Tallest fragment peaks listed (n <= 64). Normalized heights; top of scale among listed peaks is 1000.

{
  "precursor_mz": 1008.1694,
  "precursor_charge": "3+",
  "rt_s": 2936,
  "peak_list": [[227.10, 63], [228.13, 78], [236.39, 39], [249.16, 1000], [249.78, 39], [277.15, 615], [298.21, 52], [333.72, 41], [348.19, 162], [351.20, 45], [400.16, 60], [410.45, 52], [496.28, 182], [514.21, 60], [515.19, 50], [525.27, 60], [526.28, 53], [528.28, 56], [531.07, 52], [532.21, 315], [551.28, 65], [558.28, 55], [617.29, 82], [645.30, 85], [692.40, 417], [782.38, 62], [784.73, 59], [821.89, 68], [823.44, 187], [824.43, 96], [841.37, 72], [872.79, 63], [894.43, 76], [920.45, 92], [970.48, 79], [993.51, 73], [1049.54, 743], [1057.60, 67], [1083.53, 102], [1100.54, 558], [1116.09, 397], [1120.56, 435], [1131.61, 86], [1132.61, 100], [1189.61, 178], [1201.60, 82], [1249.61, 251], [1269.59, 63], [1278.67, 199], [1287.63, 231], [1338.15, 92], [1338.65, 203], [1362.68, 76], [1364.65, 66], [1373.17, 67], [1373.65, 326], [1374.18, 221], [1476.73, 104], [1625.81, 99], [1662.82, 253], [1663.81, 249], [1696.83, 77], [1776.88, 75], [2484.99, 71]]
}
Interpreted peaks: 496.28 = y4 | 692.40 = y6 | 823.44 = y7 | 1049.54 = y9 | 525.27 = y9^2+ | 1120.56 = y10 | 1249.61 = y11 | 1362.68 = y12 | 1663.81 = y14 | 1776.88 = y15 | 1201.60 = y21^2+ | 1287.63 = y23^2+ | 1338.15 = y24^2+ | 1373.65 = y25^2+ | 277.15 = b2 | 348.19 = b3 | 1364.65 = y25-18^2+ | 821.89 = b15-18^2+ | 249.16 = a2 | 227.10 = internal-PE | 228.13 = internal-NL | 528.28 = internal-IWN[Deamidated]L | 1338.65 = y24^2+ iso1
Best candidate: YLATGDFGGNLHIWN[Deamidated]LEAPEMPVYSVK
Probability correct: 40%
Could also be: YLATGDFGGN[Deamidated]LHIWNLEAPEMPVYSVK - 40%; YLATGDFGGNLHIWNLEAPEMPVYSVK selected as M+1 - 10%
Source protein: Dynein axonemal assembly factor 10 (DNAAF10, Q96MX6)
Protein positions: 82-108

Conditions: The origin of the sample is Homo sapiens. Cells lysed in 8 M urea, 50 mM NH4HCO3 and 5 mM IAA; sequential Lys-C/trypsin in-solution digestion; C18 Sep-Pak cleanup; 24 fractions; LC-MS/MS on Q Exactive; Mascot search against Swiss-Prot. The sample: run type: fraction series; strain: MHCC97H; material: cells; health: hepatocellular carcinoma; method: Q Exactive, data-dependent LC-MS/MS; fraction: fraction 15. Fragmentation method: HCD.